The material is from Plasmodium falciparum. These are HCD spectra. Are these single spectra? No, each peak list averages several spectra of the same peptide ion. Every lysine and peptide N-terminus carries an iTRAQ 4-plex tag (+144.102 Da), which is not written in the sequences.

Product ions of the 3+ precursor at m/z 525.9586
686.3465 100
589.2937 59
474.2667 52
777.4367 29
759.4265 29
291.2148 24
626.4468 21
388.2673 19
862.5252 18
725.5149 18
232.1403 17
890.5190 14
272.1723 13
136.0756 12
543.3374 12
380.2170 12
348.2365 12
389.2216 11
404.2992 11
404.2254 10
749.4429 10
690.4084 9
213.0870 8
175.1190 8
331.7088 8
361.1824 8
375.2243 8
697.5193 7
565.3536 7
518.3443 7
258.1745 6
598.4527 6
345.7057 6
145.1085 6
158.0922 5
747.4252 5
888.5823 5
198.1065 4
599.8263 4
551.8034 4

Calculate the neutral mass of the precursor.
1574.854 Da. Working: subtract the proton mass 1.00728 from the m/z, then multiply by 3.

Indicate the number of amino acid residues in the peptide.
Its length is 12 residues.

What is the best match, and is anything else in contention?
#1 RIEFSLPDLEGR (near certain, 99%)

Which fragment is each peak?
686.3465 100 [y_6+]
589.2937 59 [y_5+]
474.2667 52 [y_4+]
777.4367 29 [b_5+]
759.4265 29 [b_5-H2O+]
291.2148 24 [none]
626.4468 21 [none]
388.2673 19 [none]
862.5252 18 [a_6+]
725.5149 18 [none]
232.1403 17 [y_2+]
890.5190 14 [b_6+]
272.1723 13 [b_3++]
136.0756 12 [none]
543.3374 12 [b_3+]
380.2170 12 [b_5-H2O++]
348.2365 12 [none]
389.2216 11 [b_5++]
404.2992 11 [none]
404.2254 10 [none]
749.4429 10 [a_5+]
690.4084 9 [b_4+]
213.0870 8 [PD internal]
175.1190 8 [y_1+]
331.7088 8 [none]
361.1824 8 [y_3+]
375.2243 8 [none]
697.5193 7 [none]
565.3536 7 [none]
518.3443 7 [none]
258.1745 6 [none]
598.4527 6 [none]
345.7057 6 [b_4++]
145.1085 6 [cleaved tag]
158.0922 5 [y_1-NH3+]
747.4252 5 [none]
888.5823 5 [none]
198.1065 4 [none]
599.8263 4 [none]
551.8034 4 [b_8++]

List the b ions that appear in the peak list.
b3, b4, b5, b6 and b8.